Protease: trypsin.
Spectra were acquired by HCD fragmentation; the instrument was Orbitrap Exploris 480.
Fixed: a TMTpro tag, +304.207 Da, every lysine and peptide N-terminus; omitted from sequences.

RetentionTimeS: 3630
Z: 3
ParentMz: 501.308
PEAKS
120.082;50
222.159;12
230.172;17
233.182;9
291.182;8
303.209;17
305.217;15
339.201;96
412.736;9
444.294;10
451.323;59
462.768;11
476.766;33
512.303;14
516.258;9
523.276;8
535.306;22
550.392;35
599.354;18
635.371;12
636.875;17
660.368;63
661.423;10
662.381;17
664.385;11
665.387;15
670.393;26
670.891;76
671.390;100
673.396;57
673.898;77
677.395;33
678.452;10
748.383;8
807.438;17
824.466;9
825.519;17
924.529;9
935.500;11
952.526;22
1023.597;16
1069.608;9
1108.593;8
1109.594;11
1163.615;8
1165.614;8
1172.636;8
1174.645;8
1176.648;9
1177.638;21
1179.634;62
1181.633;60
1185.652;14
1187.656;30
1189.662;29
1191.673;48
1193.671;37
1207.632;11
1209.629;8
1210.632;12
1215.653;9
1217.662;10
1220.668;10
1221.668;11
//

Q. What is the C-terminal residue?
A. K = lysine.

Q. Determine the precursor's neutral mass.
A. 1500.902 Da, found by subtracting 1.00728 from the m/z and multiplying the difference by 3.

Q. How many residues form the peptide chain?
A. Number of residues: 7.

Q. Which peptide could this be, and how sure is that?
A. RTDFQVK (prob. 0.95)

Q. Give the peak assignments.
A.
* 120.082 = imm F
* 305.217 = cleaved tag
* 339.201 = b3++
* 412.736 = b4++
* 451.323 = y1+
* 476.766 = b5++
* 512.303 = y6-H2O++
* 550.392 = y2+
* 660.368 = b3-NH3+
* 661.423 = y3-NH3+
* 677.395 = b3+
* 678.452 = y3+
* 807.438 = b4-NH3+
* 824.466 = b4+
* 825.519 = y4+
* 924.529 = a5+
* 935.500 = b5-NH3+
* 952.526 = b5+

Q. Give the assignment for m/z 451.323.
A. At m/z 451.323 the ion is y1+, which denotes the last residue (K), charge 1+.

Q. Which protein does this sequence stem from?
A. Numb-like protein (Numbl, O08919), residues 337 to 343.

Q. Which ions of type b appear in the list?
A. b3, b4 and b5.

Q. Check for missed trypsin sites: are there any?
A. 1 (after R1).